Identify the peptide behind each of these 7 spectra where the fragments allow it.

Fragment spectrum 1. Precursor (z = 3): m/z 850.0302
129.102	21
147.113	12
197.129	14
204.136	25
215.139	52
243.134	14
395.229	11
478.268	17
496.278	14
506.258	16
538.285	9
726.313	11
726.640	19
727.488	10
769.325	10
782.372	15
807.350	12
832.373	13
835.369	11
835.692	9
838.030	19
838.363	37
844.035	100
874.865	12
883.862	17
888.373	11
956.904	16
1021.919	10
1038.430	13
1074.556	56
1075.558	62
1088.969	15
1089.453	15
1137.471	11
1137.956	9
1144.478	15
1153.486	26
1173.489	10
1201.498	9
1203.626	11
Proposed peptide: EIETYHNLLEGGQEDFESSGAGK with a calcium ion in place of two protons (+37.947 Da) (unlocalised) - 40%
Fragment assignments:
129.102	21	y1-H2O
147.113	12	y1
197.129	14	n/a
204.136	25	y2
215.139	52	a2
243.134	14	b2
395.229	11	n/a
478.268	17	n/a
496.278	14	n/a
506.258	16	y6
538.285	9	n/a
726.313	11	y20+++
726.640	19	n/a
727.488	10	n/a
769.325	10	y21+++
782.372	15	y8
807.350	12	n/a
832.373	13	n/a
835.369	11	n/a
835.692	9	n/a
838.030	19	n/a
838.363	37	n/a
844.035	100	parent-H2O+++
874.865	12	b15-H2O++
883.862	17	b15++
888.373	11	y17++
956.904	16	y18++
1021.919	10	b17++
1038.430	13	y19++
1074.556	56	n/a
1075.558	62	n/a
1088.969	15	y20++
1089.453	15	n/a
1137.471	11	b20++
1137.956	9	n/a
1144.478	15	y21-H2O++
1153.486	26	y21++
1173.489	10	n/a
1201.498	9	b22++
1203.626	11	n/a

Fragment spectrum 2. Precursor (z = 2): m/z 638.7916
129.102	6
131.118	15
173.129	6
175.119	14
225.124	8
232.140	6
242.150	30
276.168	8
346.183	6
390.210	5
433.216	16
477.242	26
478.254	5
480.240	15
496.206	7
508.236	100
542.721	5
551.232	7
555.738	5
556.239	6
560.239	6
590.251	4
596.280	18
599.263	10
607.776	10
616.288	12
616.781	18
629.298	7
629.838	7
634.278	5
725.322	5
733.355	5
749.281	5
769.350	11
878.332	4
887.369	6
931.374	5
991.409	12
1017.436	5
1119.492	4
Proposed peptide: IQLEEYSNTR plus an aluminium ion in place of three protons (+23.958 Da), site not determined - 90%
Fragment assignments:
129.102	6	n/a
131.118	15	n/a
173.129	6	n/a
175.119	14	y1
225.124	8	b2-NH3
232.140	6	n/a
242.150	30	b2
276.168	8	y2
346.183	6	n/a
390.210	5	y3
433.216	16	n/a
477.242	26	y4
478.254	5	n/a
480.240	15	a4
496.206	7	n/a
508.236	100	b4
542.721	5	n/a
551.232	7	n/a
555.738	5	n/a
556.239	6	n/a
560.239	6	n/a
590.251	4	n/a
596.280	18	n/a
599.263	10	n/a
607.776	10	n/a
616.288	12	n/a
616.781	18	n/a
629.298	7	n/a
629.838	7	n/a
634.278	5	n/a
725.322	5	n/a
733.355	5	n/a
749.281	5	n/a
769.350	11	y6
878.332	4	n/a
887.369	6	b7
931.374	5	n/a
991.409	12	n/a
1017.436	5	n/a
1119.492	4	n/a

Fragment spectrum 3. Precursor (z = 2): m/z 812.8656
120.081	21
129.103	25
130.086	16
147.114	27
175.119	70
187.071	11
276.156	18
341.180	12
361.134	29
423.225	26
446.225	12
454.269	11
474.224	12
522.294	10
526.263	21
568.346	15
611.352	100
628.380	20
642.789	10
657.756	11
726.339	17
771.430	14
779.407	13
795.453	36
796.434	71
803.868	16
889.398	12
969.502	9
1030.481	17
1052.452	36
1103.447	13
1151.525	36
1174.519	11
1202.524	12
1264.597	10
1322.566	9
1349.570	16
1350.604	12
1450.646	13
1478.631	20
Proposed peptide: unknown

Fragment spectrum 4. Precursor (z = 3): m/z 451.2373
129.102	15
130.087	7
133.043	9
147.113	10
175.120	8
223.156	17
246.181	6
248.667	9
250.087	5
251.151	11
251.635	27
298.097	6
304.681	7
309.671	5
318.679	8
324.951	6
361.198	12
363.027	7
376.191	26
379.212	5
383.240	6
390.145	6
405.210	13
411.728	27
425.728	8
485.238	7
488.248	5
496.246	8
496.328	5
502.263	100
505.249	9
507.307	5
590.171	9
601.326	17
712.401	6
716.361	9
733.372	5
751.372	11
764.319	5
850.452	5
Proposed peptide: HIQKEDVPSE[Methyl]R - 85%
Fragment assignments:
129.102	15	n/a
130.087	7	n/a
133.043	9	n/a
147.113	10	n/a
175.120	8	y1
223.156	17	a2
246.181	6	n/a
248.667	9	n/a
250.087	5	n/a
251.151	11	b2
251.635	27	y4++
298.097	6	n/a
304.681	7	n/a
309.671	5	b5-H2O++
318.679	8	b5++
324.951	6	n/a
361.198	12	b3-H2O
363.027	7	n/a
376.191	26	b6++
379.212	5	b3
383.240	6	n/a
390.145	6	n/a
405.210	13	y3
411.728	27	n/a
425.728	8	b7++
485.238	7	y4-NH3
488.248	5	n/a
496.246	8	n/a
496.328	5	n/a
502.263	100	y4
505.249	9	n/a
507.307	5	b4
590.171	9	n/a
601.326	17	y5
712.401	6	n/a
716.361	9	y6
733.372	5	b6-H2O
751.372	11	b6
764.319	5	n/a
850.452	5	b7

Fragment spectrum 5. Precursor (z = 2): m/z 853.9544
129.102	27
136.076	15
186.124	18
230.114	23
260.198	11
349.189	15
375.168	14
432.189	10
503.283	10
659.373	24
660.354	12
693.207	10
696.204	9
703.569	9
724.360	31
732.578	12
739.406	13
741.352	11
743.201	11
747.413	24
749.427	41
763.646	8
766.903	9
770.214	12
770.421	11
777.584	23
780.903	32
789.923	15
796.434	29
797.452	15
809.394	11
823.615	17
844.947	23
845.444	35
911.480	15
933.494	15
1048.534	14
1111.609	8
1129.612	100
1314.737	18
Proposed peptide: GATYGKPVHHGVNQ[Deamidated]LK - 80% or GATYGKPVHHGVN[Deamidated]QLK - 20%
The peaks do not settle the modification site.
Fragment assignments, assuming the first:
129.102	27	y1-H2O
136.076	15	immonium Y
186.124	18	GK internal
230.114	23	b3
260.198	11	y2
349.189	15	YGK internal
375.168	14	b4-H2O
432.189	10	b5-H2O
503.283	10	y4
659.373	24	y6
660.354	12	n/a
693.207	10	n/a
696.204	9	n/a
703.569	9	n/a
724.360	31	b14++
732.578	12	n/a
739.406	13	y13++
741.352	11	n/a
743.201	11	n/a
747.413	24	n/a
749.427	41	n/a
763.646	8	n/a
766.903	9	n/a
770.214	12	n/a
770.421	11	n/a
777.584	23	n/a
780.903	32	b15++
789.923	15	y14++
796.434	29	y7
797.452	15	n/a
809.394	11	n/a
823.615	17	n/a
844.947	23	parent-H2O++
845.444	35	parent-NH3++
911.480	15	b9
933.494	15	y8
1048.534	14	b10
1111.609	8	n/a
1129.612	100	y10
1314.737	18	y12

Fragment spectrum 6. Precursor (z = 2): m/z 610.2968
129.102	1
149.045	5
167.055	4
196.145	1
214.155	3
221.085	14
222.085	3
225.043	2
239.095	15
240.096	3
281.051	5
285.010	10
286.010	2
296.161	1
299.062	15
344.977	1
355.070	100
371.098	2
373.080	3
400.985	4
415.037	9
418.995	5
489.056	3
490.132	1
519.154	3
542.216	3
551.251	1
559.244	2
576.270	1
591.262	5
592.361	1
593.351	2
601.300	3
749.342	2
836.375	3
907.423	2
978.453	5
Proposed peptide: QIAASSQ[Deamidated]DSVGR - 75%
Fragment assignments:
129.102	1	n/a
149.045	5	n/a
167.055	4	n/a
196.145	1	n/a
214.155	3	a2
221.085	14	n/a
222.085	3	n/a
225.043	2	n/a
239.095	15	n/a
240.096	3	n/a
281.051	5	n/a
285.010	10	n/a
286.010	2	n/a
296.161	1	b3-NH3
299.062	15	n/a
344.977	1	n/a
355.070	100	n/a
371.098	2	n/a
373.080	3	n/a
400.985	4	n/a
415.037	9	n/a
418.995	5	n/a
489.056	3	n/a
490.132	1	n/a
519.154	3	n/a
542.216	3	n/a
551.251	1	n/a
559.244	2	n/a
576.270	1	n/a
591.262	5	n/a
592.361	1	n/a
593.351	2	n/a
601.300	3	parent-H2O++
749.342	2	y7
836.375	3	y8
907.423	2	y9
978.453	5	y10

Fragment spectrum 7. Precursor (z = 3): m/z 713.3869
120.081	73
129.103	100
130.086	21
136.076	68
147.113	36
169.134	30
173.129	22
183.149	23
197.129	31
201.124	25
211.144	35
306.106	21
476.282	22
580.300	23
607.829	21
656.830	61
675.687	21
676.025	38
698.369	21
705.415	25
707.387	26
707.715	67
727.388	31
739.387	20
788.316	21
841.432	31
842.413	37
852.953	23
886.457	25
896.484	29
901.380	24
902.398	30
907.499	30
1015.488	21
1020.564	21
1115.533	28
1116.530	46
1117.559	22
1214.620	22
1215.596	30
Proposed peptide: LSFSHIEKEILNNHGK[Carbamidomethyl]SK - 35%
Fragment assignments:
120.081	73	immonium F
129.103	100	y1-H2O
130.086	21	y1-NH3
136.076	68	n/a
147.113	36	y1
169.134	30	n/a
173.129	22	a2
183.149	23	n/a
197.129	31	n/a
201.124	25	b2
211.144	35	n/a
306.106	21	n/a
476.282	22	y4
580.300	23	n/a
607.829	21	n/a
656.830	61	n/a
675.687	21	y17+++
676.025	38	y17+++ isotope
698.369	21	n/a
705.415	25	n/a
707.387	26	parent-H2O+++
707.715	67	parent-NH3+++
727.388	31	y6
739.387	20	n/a
788.316	21	n/a
841.432	31	y7
842.413	37	n/a
852.953	23	n/a
886.457	25	n/a
896.484	29	n/a
901.380	24	n/a
902.398	30	n/a
907.499	30	n/a
1015.488	21	n/a
1020.564	21	n/a
1115.533	28	n/a
1116.530	46	n/a
1117.559	22	n/a
1214.620	22	n/a
1215.596	30	n/a

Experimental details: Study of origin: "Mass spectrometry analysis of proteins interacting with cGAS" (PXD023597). Sample from Homo sapiens. Proteins were digested with trypsin. Acquisition: HCD on LTQ Orbitrap Elite.